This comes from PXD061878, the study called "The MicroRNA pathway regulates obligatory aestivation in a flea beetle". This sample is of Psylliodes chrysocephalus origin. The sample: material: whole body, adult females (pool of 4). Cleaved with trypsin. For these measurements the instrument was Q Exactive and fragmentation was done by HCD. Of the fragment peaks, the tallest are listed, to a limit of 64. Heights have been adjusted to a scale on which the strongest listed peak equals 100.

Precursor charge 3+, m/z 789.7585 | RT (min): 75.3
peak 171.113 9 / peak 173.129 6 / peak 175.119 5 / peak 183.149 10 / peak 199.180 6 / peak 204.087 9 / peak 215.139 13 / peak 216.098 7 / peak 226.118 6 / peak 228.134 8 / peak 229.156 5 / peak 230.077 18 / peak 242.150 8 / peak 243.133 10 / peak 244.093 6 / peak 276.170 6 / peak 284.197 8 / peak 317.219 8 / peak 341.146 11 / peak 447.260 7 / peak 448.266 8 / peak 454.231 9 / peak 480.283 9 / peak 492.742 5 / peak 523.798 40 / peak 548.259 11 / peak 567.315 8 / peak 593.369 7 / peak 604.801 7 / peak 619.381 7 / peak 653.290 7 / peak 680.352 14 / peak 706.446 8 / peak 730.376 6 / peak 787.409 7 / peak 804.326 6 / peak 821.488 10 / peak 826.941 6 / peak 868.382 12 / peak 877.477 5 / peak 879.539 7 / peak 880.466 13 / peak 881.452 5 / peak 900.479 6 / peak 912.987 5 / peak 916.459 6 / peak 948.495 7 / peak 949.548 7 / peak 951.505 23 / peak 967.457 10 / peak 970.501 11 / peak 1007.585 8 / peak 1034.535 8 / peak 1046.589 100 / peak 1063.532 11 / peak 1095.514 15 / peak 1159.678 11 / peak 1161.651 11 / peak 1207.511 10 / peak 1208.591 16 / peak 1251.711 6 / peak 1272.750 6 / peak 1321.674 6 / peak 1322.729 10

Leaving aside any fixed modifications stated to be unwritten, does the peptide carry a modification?
No.

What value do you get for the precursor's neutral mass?
(m/z − 1.00728) × 3 = 2366.254 Da.

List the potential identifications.
1. FKDFDSQVQLLPQDILYGIK: high

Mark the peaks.
- internal-GI, 171.113
- internal-SQ, 216.098
- internal-PQ, 226.118
- internal-QV, 228.134
- internal-QL, 242.150
- internal-QD, 244.093
- b2, 276.170
- y3, 317.219
- internal-PQD, 341.146
- internal-ILYG, 447.260
- internal-LPQD, 454.231
- y4, 480.283
- y9++, 523.798
- b9++, 548.259
- internal-PQDIL, 567.315
- y5, 593.369
- b10++, 604.801
- b5, 653.290
- y6, 706.446
- internal-PQDILY, 730.376
- y7, 821.488
- b7, 868.382
- y8, 949.548
- b8, 967.457
- y9, 1046.589
- b9, 1095.514
- y10, 1159.678
- b10, 1208.591
- y11, 1272.750
- b11, 1321.674

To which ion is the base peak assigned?
For m/z 1046.589, the assignment is y9: the last 9 residues (PQDILYGIK), charge 1+.